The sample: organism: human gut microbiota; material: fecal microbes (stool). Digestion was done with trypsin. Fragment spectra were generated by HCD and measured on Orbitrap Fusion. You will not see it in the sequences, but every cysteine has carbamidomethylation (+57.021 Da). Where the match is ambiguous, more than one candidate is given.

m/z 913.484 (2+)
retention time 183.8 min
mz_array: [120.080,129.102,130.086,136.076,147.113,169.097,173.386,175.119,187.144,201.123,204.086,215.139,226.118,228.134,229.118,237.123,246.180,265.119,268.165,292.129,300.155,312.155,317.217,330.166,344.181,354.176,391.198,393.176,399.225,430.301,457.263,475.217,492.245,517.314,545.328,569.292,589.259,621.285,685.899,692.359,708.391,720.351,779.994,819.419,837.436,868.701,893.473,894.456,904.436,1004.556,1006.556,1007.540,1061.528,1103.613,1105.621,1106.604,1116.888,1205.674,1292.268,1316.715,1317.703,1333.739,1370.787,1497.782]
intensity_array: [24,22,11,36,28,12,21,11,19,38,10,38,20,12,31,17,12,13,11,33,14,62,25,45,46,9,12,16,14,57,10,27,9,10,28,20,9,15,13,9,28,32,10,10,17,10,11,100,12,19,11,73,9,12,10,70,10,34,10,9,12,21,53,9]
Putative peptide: DLTYQVVLGEYN[Deamidated]LAVK
ID confidence: 99%
Other possibilities: none found
PTMs: deamidation on N12
Chemical formula: C84H132N18O27
Calculated mass: 1824.9509 Da
Share of listed intensity explained: 71%
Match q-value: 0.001
Residues whose order the peaks leave open: D1-L2
Peaks accounted for: y1+ at 147.113, y2+ at 246.180, y3+ at 317.217, y4+ at 430.301, y5+ at 545.328, y6+ at 708.391, y7+ at 837.436, y8+ at 894.456, y9+ at 1007.540, y10+ at 1106.604, y11+ at 1205.674, y12+ at 1333.739, b2+ at 229.118, b3+ at 330.166, b5+ at 621.285, b6+ at 720.351, b7+ at 819.419, y1-H2O+ at 129.102, y1-NH3+ at 130.086, y12-NH3+ at 1316.715, b3-H2O+ at 312.155, b4-H2O+ at 475.217, a2+ at 201.123, a6+ at 692.359, internal LT-CO at 187.144, internal LT at 215.139, internal QV at 228.134, internal TY-CO at 237.123, internal TY at 265.119, internal YQ at 292.129, internal LGE at 300.155, internal YQV at 391.198, internal TYQ at 393.176, internal VLGE at 399.225, internal TYQV at 492.245, Imm-Y at 136.076